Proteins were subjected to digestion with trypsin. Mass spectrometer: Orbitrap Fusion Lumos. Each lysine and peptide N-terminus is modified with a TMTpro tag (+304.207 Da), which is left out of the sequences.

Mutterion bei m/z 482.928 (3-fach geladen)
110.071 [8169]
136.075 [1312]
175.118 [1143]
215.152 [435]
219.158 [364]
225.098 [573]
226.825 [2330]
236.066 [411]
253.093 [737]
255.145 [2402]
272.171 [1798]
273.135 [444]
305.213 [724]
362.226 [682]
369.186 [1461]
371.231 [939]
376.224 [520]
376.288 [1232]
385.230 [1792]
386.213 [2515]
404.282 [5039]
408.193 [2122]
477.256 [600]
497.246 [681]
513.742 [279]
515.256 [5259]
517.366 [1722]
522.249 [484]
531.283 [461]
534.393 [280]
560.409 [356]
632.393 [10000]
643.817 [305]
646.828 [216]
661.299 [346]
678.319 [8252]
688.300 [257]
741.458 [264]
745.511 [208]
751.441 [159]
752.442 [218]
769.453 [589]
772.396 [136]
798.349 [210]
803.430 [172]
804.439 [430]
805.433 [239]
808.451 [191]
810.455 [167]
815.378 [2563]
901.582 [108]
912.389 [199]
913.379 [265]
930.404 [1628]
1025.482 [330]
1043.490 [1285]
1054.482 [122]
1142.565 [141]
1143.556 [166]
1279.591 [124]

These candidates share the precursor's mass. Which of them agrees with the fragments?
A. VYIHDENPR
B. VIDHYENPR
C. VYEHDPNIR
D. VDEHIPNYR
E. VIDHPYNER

Best fit: B
For the b and y ions, the match counts are 8 for A, 16 for B, 4 for C, 4 for D and 12 for E.

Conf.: near certain, 99%
Matched peaks:
* 175.118 = y1 +R
* 272.171 = y2 +P
* 386.213 = y3 +N
* 515.256 = y4 +E
* 678.319 = y5 +Y
* 815.378 = y6 +H
* 408.193 = y6(2+)
* 930.404 = y7 +D
* 1043.490 = y8 +I
* 522.249 = y8(2+)
* 404.282 = b1 +V
* 517.366 = b2 +I
* 632.393 = b3 +D
* 769.453 = b4 +H
* 385.230 = b4(2+)
* 531.283 = b6(2+) +YE
* 255.145 = y2-NH3
* 369.186 = y3-NH3
* 497.246 = y4-H2O
* 661.299 = y5-NH3
* 798.349 = y6-NH3
* 912.389 = y7-H2O
* 913.379 = y7-NH3
* 1025.482 = y8-H2O
* 751.441 = b4-H2O
* 376.224 = b4-H2O(2+)
* 376.288 = a1
* 741.458 = a4
* 225.098 = internal DH-CO
* 253.093 = internal DH
* 110.071 = immonium H
* 136.075 = immonium Y
* 305.213 = tag ion